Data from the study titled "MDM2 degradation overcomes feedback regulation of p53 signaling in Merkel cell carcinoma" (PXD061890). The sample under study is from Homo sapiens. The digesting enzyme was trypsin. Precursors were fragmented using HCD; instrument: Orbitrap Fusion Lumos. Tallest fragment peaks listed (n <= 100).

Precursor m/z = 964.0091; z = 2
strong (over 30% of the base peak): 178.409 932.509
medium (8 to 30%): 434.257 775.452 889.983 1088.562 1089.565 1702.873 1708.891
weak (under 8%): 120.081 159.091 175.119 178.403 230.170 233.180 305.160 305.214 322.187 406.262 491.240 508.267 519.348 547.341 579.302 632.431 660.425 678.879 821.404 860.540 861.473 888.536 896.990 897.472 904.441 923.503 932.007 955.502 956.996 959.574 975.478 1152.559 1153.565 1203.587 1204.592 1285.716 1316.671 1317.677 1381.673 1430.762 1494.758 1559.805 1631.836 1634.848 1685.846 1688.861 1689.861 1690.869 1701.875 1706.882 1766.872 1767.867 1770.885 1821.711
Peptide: (tmtpro)-ELLDLAM(ox)QNAWFR
Posterior probability: 99%
Molecular formula: C81[13C]7H136N20[15N]2O24S
Mass error: +2.2 ppm
Explained intensity: 26%
Bond coverage: 11 of 12
Organism: Homo sapiens
Measured neutral mass: 1926.004 Da
Stretches of unproven order: Q8-N9
Annotation: immonium F 120.081 | immonium W 159.091 | y1+ 175.119 | y2-NH3+ 305.160 | intact tag 305.214 | y2+ 322.187 | a1+ 406.262 | b1+ 434.257 | y3-NH3+ 491.240 | y3+ 508.267 | a2+ 519.348 | b2+ 547.341 | y4+ 579.302 | a3+ 632.431 | b3+ 660.425 | b4+ 775.452 | y6+ 821.404 | a5+ 860.540 | b5+ 888.536 | y7-CH4SO+ 904.441 | p-CH4SO++ 932.007 | p-NH3++ 955.502 | b6+ 959.574 | y8-CH4SO+ 975.478 | y9-CH4SO+ 1088.562 | y9+ 1152.559 | y10-CH4SO+ 1203.587 | y11-CH4SO+ 1316.671